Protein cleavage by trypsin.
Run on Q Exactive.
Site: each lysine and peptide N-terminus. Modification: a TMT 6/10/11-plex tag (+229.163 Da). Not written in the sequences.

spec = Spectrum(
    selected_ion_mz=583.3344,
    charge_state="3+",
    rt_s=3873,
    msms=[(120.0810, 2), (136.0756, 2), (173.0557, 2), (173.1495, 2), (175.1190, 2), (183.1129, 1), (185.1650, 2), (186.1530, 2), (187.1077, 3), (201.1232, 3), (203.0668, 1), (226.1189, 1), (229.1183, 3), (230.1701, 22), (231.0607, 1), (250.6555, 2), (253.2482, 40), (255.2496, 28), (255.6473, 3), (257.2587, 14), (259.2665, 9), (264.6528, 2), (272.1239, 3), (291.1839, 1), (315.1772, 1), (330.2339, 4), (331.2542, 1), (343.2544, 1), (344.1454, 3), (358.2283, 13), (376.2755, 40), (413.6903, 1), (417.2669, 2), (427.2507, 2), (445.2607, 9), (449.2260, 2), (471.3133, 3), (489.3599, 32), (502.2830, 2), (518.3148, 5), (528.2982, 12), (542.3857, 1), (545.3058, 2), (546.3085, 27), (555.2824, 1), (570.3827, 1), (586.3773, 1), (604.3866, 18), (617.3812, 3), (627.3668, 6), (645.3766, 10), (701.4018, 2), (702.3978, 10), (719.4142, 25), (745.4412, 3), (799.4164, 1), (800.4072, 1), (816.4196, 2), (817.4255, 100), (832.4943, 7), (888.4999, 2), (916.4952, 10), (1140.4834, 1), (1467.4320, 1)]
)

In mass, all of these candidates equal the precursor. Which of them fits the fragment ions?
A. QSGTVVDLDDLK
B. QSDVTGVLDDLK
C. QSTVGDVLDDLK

C (QSTVGDVLDDLK).

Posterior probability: 99%
Assigned peaks: 376.2755: y1 | 489.3599: y2 | 604.3866: y3 | 719.4142: y4 | 832.4943: y5 | 358.2283: b1 | 445.2607: b2 | 546.3085: b3 | 645.3766: b4 | 702.3978: b5 | 817.4255: b6 | 916.4952: b7 | 586.3773: y3-18 | 701.4018: y4-18 | 427.2507: b2-18 | 528.2982: b3-18 | 627.3668: b4-18 | 799.4164: b6-18 | 330.2339: a1 | 417.2669: a2 | 518.3148: a3 | 617.3812: a4 | 888.4999: a7 | 173.0557: int(GD) | 183.1129: int(TV-18) | 201.1232: int(TV) | 203.0668: int(DD-28) | 229.1183: int(LD) | 231.0607: int(DD) | 272.1239: int(VGD) | 344.1454: int(LDD) | 230.1701: tag ion